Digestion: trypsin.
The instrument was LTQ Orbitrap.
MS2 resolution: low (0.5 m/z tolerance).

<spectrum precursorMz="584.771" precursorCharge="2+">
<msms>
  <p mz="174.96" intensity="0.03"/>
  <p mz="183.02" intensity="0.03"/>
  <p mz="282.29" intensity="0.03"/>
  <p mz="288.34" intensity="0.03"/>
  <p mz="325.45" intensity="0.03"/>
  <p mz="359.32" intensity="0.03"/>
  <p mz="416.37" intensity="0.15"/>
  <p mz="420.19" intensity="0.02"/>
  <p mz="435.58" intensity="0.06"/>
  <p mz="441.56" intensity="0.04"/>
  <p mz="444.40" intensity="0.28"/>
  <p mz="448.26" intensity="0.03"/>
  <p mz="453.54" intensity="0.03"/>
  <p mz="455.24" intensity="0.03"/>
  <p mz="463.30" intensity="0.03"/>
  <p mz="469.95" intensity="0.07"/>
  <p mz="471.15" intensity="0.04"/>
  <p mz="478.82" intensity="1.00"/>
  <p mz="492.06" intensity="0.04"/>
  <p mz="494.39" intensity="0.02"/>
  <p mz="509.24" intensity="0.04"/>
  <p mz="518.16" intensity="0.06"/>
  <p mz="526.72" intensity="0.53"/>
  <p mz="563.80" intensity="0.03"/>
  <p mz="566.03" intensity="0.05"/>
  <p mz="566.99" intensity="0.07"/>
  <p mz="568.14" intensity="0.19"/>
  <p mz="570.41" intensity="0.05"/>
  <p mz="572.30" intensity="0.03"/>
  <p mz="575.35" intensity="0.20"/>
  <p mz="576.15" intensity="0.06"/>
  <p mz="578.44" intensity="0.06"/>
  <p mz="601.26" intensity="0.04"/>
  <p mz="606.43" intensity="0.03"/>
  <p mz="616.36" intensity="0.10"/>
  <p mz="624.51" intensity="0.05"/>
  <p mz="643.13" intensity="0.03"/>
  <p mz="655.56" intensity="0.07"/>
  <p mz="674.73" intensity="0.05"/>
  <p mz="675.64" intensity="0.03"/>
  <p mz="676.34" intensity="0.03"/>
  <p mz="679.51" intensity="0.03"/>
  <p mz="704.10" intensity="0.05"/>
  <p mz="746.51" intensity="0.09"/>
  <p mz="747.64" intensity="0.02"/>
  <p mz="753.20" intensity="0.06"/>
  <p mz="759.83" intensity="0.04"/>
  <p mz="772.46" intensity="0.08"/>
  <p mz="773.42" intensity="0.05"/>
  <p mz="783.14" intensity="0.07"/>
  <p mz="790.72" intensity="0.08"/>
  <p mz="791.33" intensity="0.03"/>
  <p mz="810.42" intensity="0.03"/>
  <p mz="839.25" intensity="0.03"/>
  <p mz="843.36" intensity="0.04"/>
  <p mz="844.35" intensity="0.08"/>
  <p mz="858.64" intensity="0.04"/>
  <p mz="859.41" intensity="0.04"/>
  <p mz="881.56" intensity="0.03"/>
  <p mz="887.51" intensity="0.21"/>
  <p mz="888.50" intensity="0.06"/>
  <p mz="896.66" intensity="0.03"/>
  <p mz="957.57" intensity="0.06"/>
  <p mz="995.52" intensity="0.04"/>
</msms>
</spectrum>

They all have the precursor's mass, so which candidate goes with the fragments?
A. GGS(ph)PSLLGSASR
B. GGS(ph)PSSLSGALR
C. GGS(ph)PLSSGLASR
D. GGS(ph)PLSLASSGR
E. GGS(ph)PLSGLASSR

GGS(ph)PSSLSGALR (B).

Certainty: high, 99%
Peak annotations:
ion	m/z
y2	288.34
y3	359.32
y4	416.37
y9 2+	444.40
b5-H2O	448.26
b6-H3PO4	455.24
y10-H3PO4 2+	478.82
b7-H3PO4	568.14
precursor-H2O 2+	575.35
y6	616.36
b8	753.20
y8-H2O	772.46
b9	810.42
y9	887.51
y9 13C	888.50